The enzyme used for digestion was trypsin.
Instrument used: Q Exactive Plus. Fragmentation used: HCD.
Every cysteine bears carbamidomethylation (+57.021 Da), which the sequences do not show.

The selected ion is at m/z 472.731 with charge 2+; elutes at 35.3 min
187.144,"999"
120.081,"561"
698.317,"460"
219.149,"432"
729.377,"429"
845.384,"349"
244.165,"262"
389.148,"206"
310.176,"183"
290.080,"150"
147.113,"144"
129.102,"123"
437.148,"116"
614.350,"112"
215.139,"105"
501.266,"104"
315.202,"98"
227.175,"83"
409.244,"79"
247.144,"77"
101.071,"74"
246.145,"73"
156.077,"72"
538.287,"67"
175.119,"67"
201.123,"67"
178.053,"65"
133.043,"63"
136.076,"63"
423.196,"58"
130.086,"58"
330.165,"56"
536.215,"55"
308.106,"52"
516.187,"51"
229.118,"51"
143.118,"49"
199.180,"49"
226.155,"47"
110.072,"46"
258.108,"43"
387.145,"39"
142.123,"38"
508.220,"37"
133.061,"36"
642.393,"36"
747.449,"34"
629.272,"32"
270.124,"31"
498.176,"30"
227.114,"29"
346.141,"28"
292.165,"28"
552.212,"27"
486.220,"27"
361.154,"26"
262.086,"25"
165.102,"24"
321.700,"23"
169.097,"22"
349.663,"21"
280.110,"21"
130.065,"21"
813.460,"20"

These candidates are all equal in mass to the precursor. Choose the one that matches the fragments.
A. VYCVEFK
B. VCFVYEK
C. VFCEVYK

Candidate C: VFCEVYK. Per candidate, the matched b and y ions number 3 for A, 4 for B and 10 for C.

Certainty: 99%
Interpreted peaks:
120.081: F immonium
129.102: y1-H2O
130.086: y1-NH3
133.043: C(cam) immonium
136.076: Y immonium
147.113: y1
219.149: a2
247.144: b2
292.165: y2-H2O
310.176: y2
349.663: y5^2
389.148: int CEV
409.244: y3
423.196: y6^2
437.148: int FCE
508.220: a4
536.215: b4
538.287: y4
552.212: int CEVY
698.317: y5
845.384: y6